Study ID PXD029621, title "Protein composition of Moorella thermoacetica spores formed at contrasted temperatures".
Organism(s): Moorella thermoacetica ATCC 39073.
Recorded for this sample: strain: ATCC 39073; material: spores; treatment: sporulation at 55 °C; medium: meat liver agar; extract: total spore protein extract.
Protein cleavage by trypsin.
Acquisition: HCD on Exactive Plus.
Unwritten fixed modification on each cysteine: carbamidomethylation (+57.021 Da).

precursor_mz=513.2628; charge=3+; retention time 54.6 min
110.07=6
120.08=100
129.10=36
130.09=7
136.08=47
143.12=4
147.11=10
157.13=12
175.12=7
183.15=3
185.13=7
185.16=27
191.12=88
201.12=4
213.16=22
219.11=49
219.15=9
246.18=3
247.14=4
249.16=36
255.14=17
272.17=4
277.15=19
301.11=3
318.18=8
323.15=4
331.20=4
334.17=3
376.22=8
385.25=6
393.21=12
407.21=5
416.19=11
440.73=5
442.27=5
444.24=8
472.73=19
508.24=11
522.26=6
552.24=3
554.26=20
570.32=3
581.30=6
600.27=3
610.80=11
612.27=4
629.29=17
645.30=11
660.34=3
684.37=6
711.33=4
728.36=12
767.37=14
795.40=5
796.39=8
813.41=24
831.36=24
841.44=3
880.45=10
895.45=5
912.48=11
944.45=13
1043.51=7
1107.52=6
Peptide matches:
1) AFVLYLGEHDM[Oxidation]VK (confidence 99%)
Molecular formula: C71H108N16O20S
Share of listed intensity explained: 77%
Bonds covered: 10 of 12
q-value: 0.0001
Observed mass: 1536.767 Da
Order taken from the database: A1-F2, G7-E8
Fragment ions:
120.08: imm F
191.12: a2
219.11: b2
136.08: imm Y
249.16: LY-CO internal
129.10: y1-H2O
185.16: VL-CO internal
831.36: y7
213.16: VL internal
554.26: y9++
277.15: LY internal
472.73: y8++
767.37: y7-CH4SO
944.45: y8
393.21: y3
508.24: y4
610.80: y10++
645.30: y5
416.19: y7++
880.45: y8-CH4SO
147.11: y1
318.18: b3
376.22: VLY internal
444.24: y4-CH4SO
130.09: y1-NH3
1043.51: y9-CH4SO
110.07: imm H
1107.52: y9
581.30: y5-CH4SO
522.26: y9-CH4SO++
440.73: y8-CH4SO++
247.14: FV internal
323.15: y5++
660.34: y11++
246.18: y2
334.17: YLG internal